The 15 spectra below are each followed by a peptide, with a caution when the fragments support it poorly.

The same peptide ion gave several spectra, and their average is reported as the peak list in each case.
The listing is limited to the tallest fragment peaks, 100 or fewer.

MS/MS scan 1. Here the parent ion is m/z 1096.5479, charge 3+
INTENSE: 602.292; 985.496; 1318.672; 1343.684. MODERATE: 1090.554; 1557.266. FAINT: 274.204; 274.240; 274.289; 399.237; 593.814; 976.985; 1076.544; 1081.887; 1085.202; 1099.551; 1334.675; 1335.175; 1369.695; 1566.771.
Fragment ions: 399.237 (b3), 593.814 (y10++), 602.292 (y5), 976.985 (y17-NH3++), 985.496 (y17++), 1090.554 (b9), 1099.551 (y19++), 1318.672 (b11), 1334.675 (b23-H2O++), 1335.175 (b23-NH3++), 1343.684 (b23++), 1557.266 (b27++)
Peptide: RIETLFTNDLDHGPYISETLRVDPTNDR
P(correct): 60%
Next best: -

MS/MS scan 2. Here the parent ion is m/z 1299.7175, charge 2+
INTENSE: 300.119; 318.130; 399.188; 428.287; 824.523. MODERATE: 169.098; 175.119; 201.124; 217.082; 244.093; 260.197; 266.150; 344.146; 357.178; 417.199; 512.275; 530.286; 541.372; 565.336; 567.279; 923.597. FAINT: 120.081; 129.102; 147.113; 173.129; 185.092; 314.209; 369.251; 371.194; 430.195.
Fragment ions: 120.081 (Imm-F), 129.102 (y1-H2O), 147.113 (y1), 169.098 (int. PA), 173.129 (int. TV-CO), 185.092 (int. PS), 201.124 (int. TV), 217.082 (b2), 244.093 (int. QD), 260.197 (y2), 300.119 (b3-H2O), 314.209 (y3-NH3), 318.130 (b3), 344.146 (int. DEV), 357.178 (int. QDL), 399.188 (b4-H2O), 417.199 (b4), 428.287 (y4), 430.195 (int. SVQD), 512.275 (b5-H2O), 530.286 (b5), 541.372 (y5), 565.336 (int. PSVLPA), 824.523 (y8), 923.597 (y9)
Peptide: SETVLFSVQDLIDEVVPSVLPAIK
P(correct): 90%
Next best: -
PTMs: none
Source protein: Phosphotransferase RcsD (rcsD, P39838)
Order not fixed by the main ion series: S1-E2, F6-V15, P17-V19, P21-A22

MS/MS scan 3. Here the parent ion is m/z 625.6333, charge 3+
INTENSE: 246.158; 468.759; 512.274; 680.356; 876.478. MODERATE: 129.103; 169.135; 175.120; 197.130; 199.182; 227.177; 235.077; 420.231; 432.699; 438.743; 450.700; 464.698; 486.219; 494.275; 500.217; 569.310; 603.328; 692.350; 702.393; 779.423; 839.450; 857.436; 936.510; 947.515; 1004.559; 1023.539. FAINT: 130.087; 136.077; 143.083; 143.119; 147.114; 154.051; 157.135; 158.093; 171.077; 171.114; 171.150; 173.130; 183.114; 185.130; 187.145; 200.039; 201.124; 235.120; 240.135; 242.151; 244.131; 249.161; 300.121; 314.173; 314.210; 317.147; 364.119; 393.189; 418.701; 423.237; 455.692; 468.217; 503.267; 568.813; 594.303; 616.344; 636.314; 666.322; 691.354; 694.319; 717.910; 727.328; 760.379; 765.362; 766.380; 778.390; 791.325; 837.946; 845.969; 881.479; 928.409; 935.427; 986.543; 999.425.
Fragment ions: 158.093 (y1-NH3), 171.077 (b2-CH4SO), 175.120 (y1), 235.077 (b2), 300.121 (b3-CH4SO), 364.119 (b3), 423.237 (y3), 438.743 (y7++), 455.692 (b8-H2O++), 464.698 (b8++), 494.275 (y4), 500.217 (b9++), 680.356 (y5), 692.350 (y12++), 727.328 (b7-CH4SO), 779.423 (y6), 791.325 (b7), 876.478 (y7), 935.427 (b9-CH4SO), 947.515 (y8), 999.425 (b9)
Peptide: SM[+15.9949]EKPSDHAPVWATFR
P(correct): 99%
Next best: -
PTMs: oxidation on M2
Source protein: Exodeoxyribonuclease III (xthA, P09030)
Order not fixed by the main ion series: S1-M2, P5-D7, T14-F15

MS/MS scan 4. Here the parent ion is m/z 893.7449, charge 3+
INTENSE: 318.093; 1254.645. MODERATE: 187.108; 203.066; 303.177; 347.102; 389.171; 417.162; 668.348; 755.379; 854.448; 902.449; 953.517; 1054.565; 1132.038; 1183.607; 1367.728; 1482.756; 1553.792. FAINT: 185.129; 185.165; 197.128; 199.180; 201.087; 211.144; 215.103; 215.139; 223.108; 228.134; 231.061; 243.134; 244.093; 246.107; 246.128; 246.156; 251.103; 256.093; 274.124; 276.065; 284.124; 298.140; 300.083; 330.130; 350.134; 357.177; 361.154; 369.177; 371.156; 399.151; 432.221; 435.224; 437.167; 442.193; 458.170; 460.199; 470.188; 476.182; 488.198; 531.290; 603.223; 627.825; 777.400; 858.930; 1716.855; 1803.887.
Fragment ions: 185.129 (int. IA), 187.108 (int. VS), 201.087 (int. AE), 203.066 (b2), 215.103 (int. DV), 223.108 (int. SY-CO), 231.061 (int. DD), 246.128 (int. C[+57.0215]L-CO), 246.156 (y2), 251.103 (int. SY), 274.124 (int. C[+57.0215]L), 276.065 (int. DC[+57.0215]), 300.083 (b3-H2O), 303.177 (y3), 318.093 (b3), 330.130 (int. DDV), 347.102 (int. ADC[+57.0215]), 350.134 (int. YAD), 357.177 (int. VEGA), 361.154 (int. C[+57.0215]LS), 389.171 (a4), 399.151 (b4-H2O), 417.162 (b4), 432.221 (y4), 435.224 (int. LSYA), 437.167 (int. SYAD), 460.199 (a5), 470.188 (b5-H2O), 476.182 (int. DC[+57.0215]LS), 488.198 (b5), 531.290 (y5), 603.223 (b6), 627.825 (y12++), 668.348 (y6), 755.379 (y7), 777.400 (y15++), 854.448 (y8), 858.930 (y16++), 902.449 (y17++), 953.517 (y9), 1054.565 (y10), 1132.038 (y21++), 1183.607 (y11), 1254.645 (y12), 1367.728 (y13), 1482.756 (y14), 1553.792 (y15), 1716.855 (y16), 1803.887 (y17)
Peptide: SDDVADC[+57.0215]LSYADIAETVVSHVEGAR
P(correct): 99%
Next best: -
PTMs: carbamidomethylation on C7
Source protein: Dihydroneopterin aldolase (folB, P0AC16)
Order not fixed by the main ion series: S1-D2, C7-L8, A24-R25

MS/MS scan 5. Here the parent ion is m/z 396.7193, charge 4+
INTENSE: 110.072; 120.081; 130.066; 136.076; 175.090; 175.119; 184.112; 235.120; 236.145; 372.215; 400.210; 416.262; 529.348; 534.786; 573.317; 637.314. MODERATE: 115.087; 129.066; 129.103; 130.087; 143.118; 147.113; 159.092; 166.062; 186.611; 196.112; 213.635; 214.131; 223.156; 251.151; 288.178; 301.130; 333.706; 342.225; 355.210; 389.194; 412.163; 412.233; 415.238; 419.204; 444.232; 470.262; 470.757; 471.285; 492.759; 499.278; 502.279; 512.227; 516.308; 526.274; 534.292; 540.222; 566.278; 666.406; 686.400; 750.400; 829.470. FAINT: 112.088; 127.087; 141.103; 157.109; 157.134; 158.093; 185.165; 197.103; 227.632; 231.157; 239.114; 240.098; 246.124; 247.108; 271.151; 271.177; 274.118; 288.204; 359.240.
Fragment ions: 110.072 (Imm-H), 112.088 (Imm-R-NH3), 129.066 (int. GA), 136.076 (Imm-Y), 157.109 (y1-H2O), 158.093 (y1-NH3), 159.092 (Imm-W), 175.119 (y1), 197.103 (b2-NH3), 214.131 (b2), 223.156 (int. HI-CO), 251.151 (int. HI), 271.177 (y2-NH3), 288.204 (y2), 301.130 (int. YH), 333.706 (y6++), 359.240 (y3), 372.215 (a3), 400.210 (b3), 415.238 (y7++), 416.262 (y4), 470.757 (y8-NH3++), 471.285 (a4), 499.278 (b4), 529.348 (y5), 534.786 (y9-NH3++), 666.406 (y6), 829.470 (y7)
Peptide: RGWVQQYHIGALR
P(correct): 99%
Next best: -
PTMs: none
Source protein: Uronate isomerase (uxaC, P0A8G3)
Order not fixed by the main ion series: R1-G2

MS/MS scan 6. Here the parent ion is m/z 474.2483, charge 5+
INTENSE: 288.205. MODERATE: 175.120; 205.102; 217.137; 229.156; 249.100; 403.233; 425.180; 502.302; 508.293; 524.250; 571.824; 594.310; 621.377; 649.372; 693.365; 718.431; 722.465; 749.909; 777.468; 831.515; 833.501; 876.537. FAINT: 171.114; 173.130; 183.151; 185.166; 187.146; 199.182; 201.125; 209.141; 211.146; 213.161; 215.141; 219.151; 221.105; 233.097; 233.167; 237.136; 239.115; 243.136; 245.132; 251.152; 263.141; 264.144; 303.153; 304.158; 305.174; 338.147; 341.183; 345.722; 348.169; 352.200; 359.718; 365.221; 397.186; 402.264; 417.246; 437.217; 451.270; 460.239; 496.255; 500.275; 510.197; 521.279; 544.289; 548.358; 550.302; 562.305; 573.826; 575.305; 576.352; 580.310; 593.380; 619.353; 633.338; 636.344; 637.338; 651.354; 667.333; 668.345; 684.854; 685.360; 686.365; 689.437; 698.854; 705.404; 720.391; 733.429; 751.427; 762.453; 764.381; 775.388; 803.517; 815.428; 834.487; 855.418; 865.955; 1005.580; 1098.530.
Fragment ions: 175.120 (y1), 288.205 (y2), 338.147 (int. AEH), 397.186 (a4), 403.233 (y3), 425.180 (b4), 437.217 (int. AEHV), 451.270 (int. HVLT), 496.255 (a5), 500.275 (y12+++), 502.302 (y4), 510.197 (int. NEHE), 524.250 (b5), 571.824 (y9++), 636.344 (y10++), 637.338 (b6), 649.372 (y5), 684.854 (y11-NH3++), 685.360 (y11-NH3++ iso1), 693.365 (y11++), 749.909 (y12++), 777.468 (y6), 815.428 (y13++), 865.955 (y14++), 876.537 (y7), 1005.580 (y8)
Peptide: SAEHVLTMLNEHEVKFVDLR
P(correct): 99%
Next best: -
PTMs: none
Source protein: Glutamine synthetase (glnA, P0A9C5)
Order not fixed by the main ion series: S1-H4

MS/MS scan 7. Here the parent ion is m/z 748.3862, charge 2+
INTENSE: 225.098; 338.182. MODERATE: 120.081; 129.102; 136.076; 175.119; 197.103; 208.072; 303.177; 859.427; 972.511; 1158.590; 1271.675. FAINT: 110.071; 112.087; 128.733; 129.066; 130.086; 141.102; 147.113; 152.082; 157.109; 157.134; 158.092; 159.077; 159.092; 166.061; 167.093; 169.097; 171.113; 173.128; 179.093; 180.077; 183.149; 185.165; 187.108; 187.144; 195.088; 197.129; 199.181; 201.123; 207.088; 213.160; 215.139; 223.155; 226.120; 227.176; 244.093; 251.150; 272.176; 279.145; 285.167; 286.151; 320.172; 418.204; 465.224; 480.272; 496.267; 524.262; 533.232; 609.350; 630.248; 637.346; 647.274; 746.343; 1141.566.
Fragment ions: 110.071 (Imm-H), 112.087 (Imm-R-NH3), 157.109 (y1-H2O), 158.092 (y1-NH3), 159.092 (Imm-W), 175.119 (y1), 185.165 (int. LV-CO), 197.103 (a2), 199.181 (int. LL-CO), 207.088 (b2-H2O), 213.160 (int. LV), 223.155 (int. HI-CO), 225.098 (b2), 227.176 (int. LL), 244.093 (int. DQ), 251.150 (int. HI), 285.167 (y2-H2O), 286.151 (y2-NH3), 303.177 (y2), 320.172 (b3-H2O), 338.182 (b3), 418.204 (y3), 496.267 (a4), 524.262 (b4), 533.232 (y4), 609.350 (a5), 630.248 (y5-NH3), 637.346 (b5), 647.274 (y5), 746.343 (y6), 859.427 (y7), 972.511 (y8), 1141.566 (y9-NH3), 1158.590 (y9), 1271.675 (y10)
Peptide: SHIWLLVNDDQR
P(correct): 99%
Next best: -
PTMs: none
Source protein: Acetolactate synthase isozyme 1 small subunit (ilvN, P0ADF8)
Order not fixed by the main ion series: S1-H2

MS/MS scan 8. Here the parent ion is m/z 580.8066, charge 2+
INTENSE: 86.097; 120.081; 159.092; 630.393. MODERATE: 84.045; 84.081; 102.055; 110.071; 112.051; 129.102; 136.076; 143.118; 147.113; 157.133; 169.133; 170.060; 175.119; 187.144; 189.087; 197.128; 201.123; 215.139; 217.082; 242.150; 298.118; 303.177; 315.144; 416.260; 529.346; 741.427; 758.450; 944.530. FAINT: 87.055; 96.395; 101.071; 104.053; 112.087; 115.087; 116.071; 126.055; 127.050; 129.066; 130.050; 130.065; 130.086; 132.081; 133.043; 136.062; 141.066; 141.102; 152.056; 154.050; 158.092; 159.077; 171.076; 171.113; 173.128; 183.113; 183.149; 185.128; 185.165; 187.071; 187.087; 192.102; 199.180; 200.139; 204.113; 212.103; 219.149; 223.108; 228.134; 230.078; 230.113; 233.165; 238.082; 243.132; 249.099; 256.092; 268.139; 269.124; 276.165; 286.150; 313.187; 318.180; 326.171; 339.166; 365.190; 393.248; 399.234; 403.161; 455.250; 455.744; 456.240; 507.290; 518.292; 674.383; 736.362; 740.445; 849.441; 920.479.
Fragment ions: 84.045 (Imm-E-H2O), 86.097 (Imm-L/I), 101.071 (Imm-Q), 102.055 (Imm-E), 112.087 (Imm-R-NH3), 158.092 (y1-NH3), 159.092 (Imm-W), 175.119 (y1), 187.144 (int. TL-CO), 189.087 (a2), 197.128 (int. TL-H2O), 212.103 (int. QT-H2O), 215.139 (int. TL), 217.082 (b2), 230.113 (int. QT), 242.150 (int. IQ), 286.150 (y2-NH3), 303.177 (y2), 315.144 (int. WQ), 399.234 (y3-NH3), 403.161 (b3), 416.260 (y3), 529.346 (y4), 630.393 (y5), 740.445 (y6-H2O), 741.427 (y6-NH3), 758.450 (y6), 944.530 (y7)
Peptide: SEWQTLIQR
P(correct): 99%
Next best: -
PTMs: none
Source protein: RNase E specificity factor CsrD (csrD, P13518)
Order not fixed by the main ion series: S1-E2

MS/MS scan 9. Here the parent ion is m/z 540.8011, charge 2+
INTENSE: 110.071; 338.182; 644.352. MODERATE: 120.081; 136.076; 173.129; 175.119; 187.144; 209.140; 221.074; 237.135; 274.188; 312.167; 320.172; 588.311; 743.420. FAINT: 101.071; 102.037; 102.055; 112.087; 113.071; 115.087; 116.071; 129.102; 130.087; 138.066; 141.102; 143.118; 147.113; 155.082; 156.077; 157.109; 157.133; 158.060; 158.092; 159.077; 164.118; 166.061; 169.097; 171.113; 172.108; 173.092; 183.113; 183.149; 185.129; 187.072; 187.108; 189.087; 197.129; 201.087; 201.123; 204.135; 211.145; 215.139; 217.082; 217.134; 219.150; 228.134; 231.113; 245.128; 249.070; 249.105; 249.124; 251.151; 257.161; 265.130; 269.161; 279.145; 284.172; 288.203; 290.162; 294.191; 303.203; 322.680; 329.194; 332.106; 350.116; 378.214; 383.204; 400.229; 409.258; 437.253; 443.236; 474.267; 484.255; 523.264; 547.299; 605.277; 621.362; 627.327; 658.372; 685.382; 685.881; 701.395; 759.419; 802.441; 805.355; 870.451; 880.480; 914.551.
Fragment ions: 110.071 (Imm-H), 112.087 (Imm-R-NH3), 120.081 (Imm-F), 141.102 (int. AP-CO), 155.082 (int. PG), 157.109 (y1-H2O), 158.092 (y1-NH3), 169.097 (int. AP), 173.129 (a2), 175.119 (y1), 183.113 (b2-H2O), 197.129 (int. VP), 201.123 (b2), 209.140 (int. HV-CO), 217.134 (int. PF-CO), 237.135 (int. HV), 245.128 (int. PF), 251.151 (int. IH), 312.167 (y3-NH3), 320.172 (b3-H2O), 322.680 (y6++), 329.194 (y3), 338.182 (b3), 383.204 (y4-NH3), 400.229 (y4), 409.258 (a4), 437.253 (b4), 547.299 (y5), 627.327 (y6-NH3), 644.352 (y6), 743.420 (y7), 880.480 (y8)
Peptide: SIHVPFAPGR
P(correct): 99%
Next best: -
PTMs: none
Source protein: Catalase-peroxidase (katG, P13029)
Order not fixed by the main ion series: S1-I2, P8-G9

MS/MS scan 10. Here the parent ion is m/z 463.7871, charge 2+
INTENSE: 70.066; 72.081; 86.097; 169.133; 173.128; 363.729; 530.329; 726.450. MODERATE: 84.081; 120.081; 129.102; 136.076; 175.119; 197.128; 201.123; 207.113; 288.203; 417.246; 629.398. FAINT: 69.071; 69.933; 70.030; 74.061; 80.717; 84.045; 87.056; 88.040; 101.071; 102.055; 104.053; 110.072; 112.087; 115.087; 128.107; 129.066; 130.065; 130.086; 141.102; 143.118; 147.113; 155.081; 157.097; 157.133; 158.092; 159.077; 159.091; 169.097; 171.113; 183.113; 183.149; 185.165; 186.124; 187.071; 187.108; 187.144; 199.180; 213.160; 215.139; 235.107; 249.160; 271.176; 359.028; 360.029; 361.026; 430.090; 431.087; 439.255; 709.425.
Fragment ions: 70.066 (Imm-P), 72.081 (Imm-V), 84.045 (Imm-E-H2O), 86.097 (Imm-L/I), 102.055 (Imm-E), 112.087 (Imm-R-NH3), 158.092 (y1-NH3), 169.133 (int. PV-CO), 173.128 (a2), 175.119 (y1), 183.113 (b2-H2O), 185.165 (int. VL-CO), 197.128 (int. PV), 201.123 (b2), 213.160 (int. VL), 271.176 (y2-NH3), 288.203 (y2), 363.729 (y6++), 417.246 (y3), 439.255 (int. PVLE), 530.329 (y4), 629.398 (y5), 709.425 (y6-NH3), 726.450 (y6)
Peptide: SLPVLELR
P(correct): 99%
Next best: -
PTMs: none
Source protein: Glycine betaine uptake system ATP-binding protein YehX (yehX, P33360)
Order not fixed by the main ion series: S1-L2

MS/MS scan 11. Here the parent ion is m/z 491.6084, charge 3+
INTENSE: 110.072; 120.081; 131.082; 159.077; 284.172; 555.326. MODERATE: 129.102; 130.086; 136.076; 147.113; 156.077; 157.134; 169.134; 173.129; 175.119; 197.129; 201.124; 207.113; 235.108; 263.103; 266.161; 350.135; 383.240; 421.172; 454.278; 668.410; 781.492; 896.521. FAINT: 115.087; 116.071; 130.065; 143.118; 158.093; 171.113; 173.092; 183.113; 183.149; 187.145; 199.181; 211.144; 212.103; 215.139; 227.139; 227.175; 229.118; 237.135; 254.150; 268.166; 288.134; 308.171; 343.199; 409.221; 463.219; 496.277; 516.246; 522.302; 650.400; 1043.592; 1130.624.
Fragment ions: 110.072 (Imm-H), 120.081 (Imm-F), 129.102 (y1-H2O), 130.086 (y1-NH3), 131.082 (a2), 143.118 (int. AV-CO), 147.113 (y1), 159.077 (b2), 171.113 (int. AV), 173.092 (int. TA), 187.145 (int. LT-CO), 197.129 (int. LT-H2O), 199.181 (int. IL-CO), 201.124 (int. DI-CO), 207.113 (int. SF-CO), 215.139 (int. LT), 227.175 (int. IL), 229.118 (int. DI), 235.108 (int. SF), 237.135 (int. VH), 254.150 (b3-H2O), 263.103 (int. FD), 266.161 (y2-H2O), 284.172 (y2), 308.171 (int. AVH), 343.199 (b4), 350.135 (int. SFD), 383.240 (y3), 409.221 (int. TAVH), 421.172 (int. ASFD), 454.278 (y4), 463.219 (int. SFDI), 522.302 (y9++), 555.326 (y5), 650.400 (y6-H2O), 668.410 (y6), 781.492 (y7), 896.521 (y8), 1043.592 (y9), 1130.624 (y10)
Peptide: SALASFDILTAVHK
P(correct): 99%
Next best: -
PTMs: none
Source protein: GMP reductase (guaC, P60560)
Order not fixed by the main ion series: S1-A2, L3-A4

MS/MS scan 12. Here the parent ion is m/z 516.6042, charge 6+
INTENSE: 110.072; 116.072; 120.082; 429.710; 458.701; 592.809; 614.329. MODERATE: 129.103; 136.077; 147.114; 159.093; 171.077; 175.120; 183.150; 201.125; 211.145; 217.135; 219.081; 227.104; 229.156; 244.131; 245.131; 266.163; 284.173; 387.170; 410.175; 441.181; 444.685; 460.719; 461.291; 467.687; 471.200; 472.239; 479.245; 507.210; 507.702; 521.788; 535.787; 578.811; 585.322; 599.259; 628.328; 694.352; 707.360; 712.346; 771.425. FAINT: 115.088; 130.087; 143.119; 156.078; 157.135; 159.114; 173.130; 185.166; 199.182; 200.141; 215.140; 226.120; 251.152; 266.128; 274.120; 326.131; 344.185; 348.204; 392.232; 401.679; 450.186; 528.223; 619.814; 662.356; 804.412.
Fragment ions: 110.072 (Imm-H), 120.082 (Imm-F), 129.103 (y1-H2O), 130.087 (y1-NH3), 147.114 (y1), 266.128 (int. AGH), 266.163 (y2-H2O), 284.173 (y2), 326.131 (int. GMH), 387.170 (int. DRD), 429.710 (b7++), 471.200 (int. HFAD), 479.245 (b8++), 535.787 (b9++), 585.322 (y5), 592.809 (b10++), 619.814 (b11-NH3++), 628.328 (b11++), 771.425 (y7), 804.412 (b22+++)
Peptide: SDRIDRDVINALIAGHFADPFSVLGMHK
P(correct): 90%
Next best: -
PTMs: none
Source protein: 1,4-alpha-glucan branching enzyme GlgB (glgB, P07762)
Order not fixed by the main ion series: S1-D7, L12-F21, L24-M26

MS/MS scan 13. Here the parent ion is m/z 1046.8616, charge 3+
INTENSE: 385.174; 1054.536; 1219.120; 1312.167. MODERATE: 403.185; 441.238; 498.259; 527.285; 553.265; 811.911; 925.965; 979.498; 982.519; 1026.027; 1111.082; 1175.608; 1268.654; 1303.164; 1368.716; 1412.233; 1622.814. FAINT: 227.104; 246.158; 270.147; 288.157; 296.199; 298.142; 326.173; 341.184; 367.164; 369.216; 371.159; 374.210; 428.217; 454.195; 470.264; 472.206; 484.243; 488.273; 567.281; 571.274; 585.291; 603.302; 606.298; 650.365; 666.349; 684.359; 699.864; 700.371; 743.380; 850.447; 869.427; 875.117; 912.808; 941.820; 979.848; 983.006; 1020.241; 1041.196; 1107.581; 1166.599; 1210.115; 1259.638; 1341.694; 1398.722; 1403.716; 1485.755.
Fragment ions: 246.158 (y2), 288.157 (a3), 298.142 (b3-H2O), 385.174 (b4-H2O), 403.185 (b4), 498.259 (b5-H2O), 585.291 (b6-H2O), 603.302 (b6), 650.365 (y5), 684.359 (b7-H2O), 699.864 (y12++), 700.371 (y12++ iso1), 743.380 (y13++), 811.911 (y14++), 850.447 (y7), 869.427 (y15++), 925.965 (y16++), 941.820 (y26+++), 979.498 (y8), 982.519 (y17++), 983.006 (y17++ iso1), 1026.027 (y18++), 1041.196 (precursor-NH3+++), 1054.536 (y19++), 1107.581 (y9), 1111.082 (y20++), 1166.599 (y21-H2O++), 1210.115 (y22-H2O++), 1219.120 (y22++), 1259.638 (y23-H2O++), 1268.654 (y23++), 1303.164 (y24-H2O++), 1312.167 (y24++), 1341.694 (y11), 1368.716 (y25++), 1398.722 (y12), 1403.716 (y26-NH3++), 1412.233 (y26++), 1485.755 (y13), 1622.814 (y14)
Peptide: SDISISVSELGSLLDHSGPHKEAEQYIAR
P(correct): 99%
Next best: -
PTMs: none
Source protein: Inducible lysine decarboxylase (cadA, P0A9H3)
Order not fixed by the main ion series: S1-I3, S8-E9, P19-H20, A23-E24, Q25-I27, A28-R29

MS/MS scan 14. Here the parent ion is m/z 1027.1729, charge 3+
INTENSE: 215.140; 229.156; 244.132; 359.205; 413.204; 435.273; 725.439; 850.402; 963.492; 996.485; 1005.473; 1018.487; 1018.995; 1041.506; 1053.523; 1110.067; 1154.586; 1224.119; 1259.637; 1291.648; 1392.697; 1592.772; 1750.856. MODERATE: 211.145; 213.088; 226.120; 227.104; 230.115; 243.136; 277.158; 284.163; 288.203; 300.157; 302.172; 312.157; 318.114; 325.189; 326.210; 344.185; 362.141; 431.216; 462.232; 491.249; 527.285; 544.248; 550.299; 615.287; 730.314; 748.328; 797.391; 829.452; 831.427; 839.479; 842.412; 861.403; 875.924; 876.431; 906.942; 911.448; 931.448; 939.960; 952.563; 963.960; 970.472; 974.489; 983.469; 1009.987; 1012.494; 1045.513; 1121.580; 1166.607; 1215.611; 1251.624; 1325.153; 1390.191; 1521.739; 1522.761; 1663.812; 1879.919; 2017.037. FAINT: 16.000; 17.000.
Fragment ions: 215.140 (int. LT), 230.115 (int. SAA), 284.163 (b3-H2O), 288.203 (y2), 300.157 (int. ADL), 302.172 (b3), 318.114 (int. MAD), 344.185 (int. LTE), 362.141 (int. TEM), 413.204 (b4-H2O), 431.216 (b4), 435.273 (y3), 544.248 (b5-H2O), 550.299 (y4), 615.287 (b6-H2O), 730.314 (b7-H2O), 748.328 (b7), 842.412 (y6), 861.403 (b8), 875.924 (y15++), 876.431 (y15++ iso1), 931.448 (y16-NH3++), 939.960 (y16++), 970.472 (y7), 974.489 (b9), 996.485 (y17++), 1041.506 (y8), 1053.523 (y18++), 1110.067 (y19++), 1154.586 (y9), 1166.607 (y20++), 1215.611 (y21-NH3++), 1224.119 (y21++), 1259.637 (y22++), 1291.648 (y10), 1325.153 (y23++), 1392.697 (y11), 1521.739 (y12), 1522.761 (y12 iso1), 1592.772 (y13), 1663.812 (y14), 1750.856 (y15)
Peptide: SLTEMADLLNLQSAAETHLAQYEDFIR
P(correct): 99%
Next best: -
PTMs: none
Source protein: Iron(3+)-hydroxamate-binding protein FhuD (fhuD, P07822)
Order not fixed by the main ion series: S1-T3, Y22-E23, I26-R27

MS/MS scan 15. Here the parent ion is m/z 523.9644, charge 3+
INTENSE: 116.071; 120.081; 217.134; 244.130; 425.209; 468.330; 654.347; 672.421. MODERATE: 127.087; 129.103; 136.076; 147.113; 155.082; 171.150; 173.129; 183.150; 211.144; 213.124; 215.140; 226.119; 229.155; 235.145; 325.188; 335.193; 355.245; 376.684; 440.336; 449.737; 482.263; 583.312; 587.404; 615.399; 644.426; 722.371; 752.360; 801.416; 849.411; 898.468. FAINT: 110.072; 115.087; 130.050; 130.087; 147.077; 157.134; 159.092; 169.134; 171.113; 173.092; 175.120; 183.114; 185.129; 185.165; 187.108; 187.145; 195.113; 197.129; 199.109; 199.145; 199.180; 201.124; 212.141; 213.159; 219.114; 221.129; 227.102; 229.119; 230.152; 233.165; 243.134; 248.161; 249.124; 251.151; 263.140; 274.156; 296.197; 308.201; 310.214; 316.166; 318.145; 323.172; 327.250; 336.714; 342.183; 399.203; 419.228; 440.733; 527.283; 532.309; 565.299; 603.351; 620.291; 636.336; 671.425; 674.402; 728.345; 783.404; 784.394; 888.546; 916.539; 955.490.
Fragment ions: 116.071 (y2-NH3++), 120.081 (b2-NH3++), 127.087 (int. GP-CO), 129.103 (y1-H2O), 130.087 (y1-NH3), 147.113 (y1), 155.082 (int. GP), 171.150 (int. VV-CO), 173.092 (int. AT), 185.165 (int. VL-CO), 199.145 (int. VV), 213.159 (int. VL), 219.114 (int. FA), 221.129 (int. TF-CO), 230.152 (y2-H2O), 248.161 (y2), 249.124 (int. TF), 308.201 (b5++), 316.166 (int. PFA), 327.250 (a3), 335.193 (y3), 336.714 (b6++), 355.245 (b3), 440.336 (a4), 440.733 (y8-H2O++), 449.737 (y8++), 468.330 (b4), 482.263 (y4), 565.299 (y5-H2O), 583.312 (y5), 587.404 (a5), 615.399 (b5), 636.336 (y6-H2O), 644.426 (a6), 654.347 (y6), 672.421 (b6), 783.404 (y7-H2O), 784.394 (y7-NH3), 801.416 (y7), 888.546 (a8), 898.468 (y8), 916.539 (b8), 955.490 (y9)
Peptide: RVVLFGPFATFSTK
P(correct): 99%
Next best: -
PTMs: none
Source protein: Malate:quinone oxidoreductase (mqo, P33940)
Order not fixed by the main ion series: R1-V3

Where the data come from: Sample from Escherichia coli. The fragmentation method was HCD.